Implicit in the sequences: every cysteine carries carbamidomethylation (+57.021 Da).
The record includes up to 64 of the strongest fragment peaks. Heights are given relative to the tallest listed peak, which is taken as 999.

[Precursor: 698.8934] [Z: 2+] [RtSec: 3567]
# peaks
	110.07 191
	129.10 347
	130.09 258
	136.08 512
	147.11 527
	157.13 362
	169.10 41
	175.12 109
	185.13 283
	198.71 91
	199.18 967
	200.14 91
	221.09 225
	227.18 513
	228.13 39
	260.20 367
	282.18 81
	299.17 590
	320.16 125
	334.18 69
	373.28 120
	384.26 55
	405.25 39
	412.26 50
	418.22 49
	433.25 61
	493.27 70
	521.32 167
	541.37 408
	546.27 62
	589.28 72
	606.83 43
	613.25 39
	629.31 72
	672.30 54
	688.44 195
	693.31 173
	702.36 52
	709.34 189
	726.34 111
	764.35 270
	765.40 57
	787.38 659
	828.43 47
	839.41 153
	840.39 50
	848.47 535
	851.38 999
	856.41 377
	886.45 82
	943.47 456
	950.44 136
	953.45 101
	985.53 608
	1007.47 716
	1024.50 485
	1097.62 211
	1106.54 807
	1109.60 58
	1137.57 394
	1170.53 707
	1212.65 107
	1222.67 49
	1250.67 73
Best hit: AINLHCFPALLK (firm, 99%)
Chemical formula: C65H105N17O15S | Error: +1.8 ppm | Backbone bonds with an ion: 10 of 11 | Protein's organism: Sordaria macrospora | Observed mass: 1395.772 Da | Residues whose order the peaks leave open: A1-I2
What each peak is: 1007.47 [b9-NH3] | 985.53 [y8] | 299.17 [b3] | 848.47 [y7] | 147.11 [y1] | 1024.50 [b9] | 541.37 [y5] | 1137.57 [b10] | 856.41 [b7] | 260.20 [y2] | 157.13 [a2] | 129.10 [y1-H2O] | 185.13 [b2] | 130.09 [y1-NH3] | 688.44 [y6] | 110.07 [imm. H] | 709.34 [b6] | 373.28 [y3] | 1212.65 [y10] | 953.45 [b8] | 200.14 [internal IN-CO] | 282.18 [internal PAL] | 1250.67 [b11] | 493.27 [y8²⁺] | 1109.60 [a10] | 412.26 [b4] | 1222.67 [a11] | 606.83 [y10²⁺] | 169.10 [internal PA] | 228.13 [internal IN]
Likely co-fragmented peptide: LIYGVSAM(ox)QGWR/2 at m/z 698.86, with 175.12 [y1] | 227.18 [b2] | 418.22 [y3] | 693.31 [y5] | 764.35 [y6] | 851.38 [y7] | 1170.53 [y10]

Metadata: The sample was sourced from Sordaria macrospora. Experimental condition: strain: R19027 (wild type); genotype: wild type; genome: PRJNA391581; material: mycelium; time: 7 days; medium: BMM liquid medium; method: trypsin digestion, pH 8. The digestion used trypsin.